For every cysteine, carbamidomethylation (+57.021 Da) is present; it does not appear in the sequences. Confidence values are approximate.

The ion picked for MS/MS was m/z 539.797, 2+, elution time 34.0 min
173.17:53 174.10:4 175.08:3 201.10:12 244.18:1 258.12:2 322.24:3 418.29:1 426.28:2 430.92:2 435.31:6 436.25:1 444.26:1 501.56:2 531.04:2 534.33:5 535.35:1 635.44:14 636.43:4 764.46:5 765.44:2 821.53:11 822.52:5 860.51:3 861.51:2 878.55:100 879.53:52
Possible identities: {"SLGGETVLFR": "firm"}
Modified residues: none; Elemental formula: C48H79N13O15; Calculated monoisotopic mass: 1077.5819 Da; Explained intensity: 96%
Identified fragments: y2 +FR at 322.24, y3 +L at 435.31, y4 +V at 534.33, y5 +T at 635.44, y6 +E at 764.46, y7 +G at 821.53, y8 +G at 878.55, b2 +SL at 201.10, b3 +G at 258.12, b5 +GE at 444.26, y3-NH3 at 418.29, y8-H2O at 860.51, y8-H2O++ at 430.92, b5-H2O at 426.28, a2 at 173.17, precursor-H2O++ at 531.04, y3 iso1 at 436.25, y4 iso1 at 535.35, y5 iso1 at 636.43, y6 iso1 at 765.44, y7 iso1 at 822.52, y8 iso1 at 879.53

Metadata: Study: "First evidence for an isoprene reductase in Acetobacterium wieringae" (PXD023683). Recorded for this sample: organism: enrichment culture (Acetobacterium wieringae and Comamonas sp.); material: cells; medium: H2/bicarbonate minimal medium; treatment: isoprene; time: 10 days. Protease: trypsin. The instrument was Orbitrap Fusion Lumos, and the fragmentation method was HCD. Expect fragment mass errors of up to 0.5 m/z.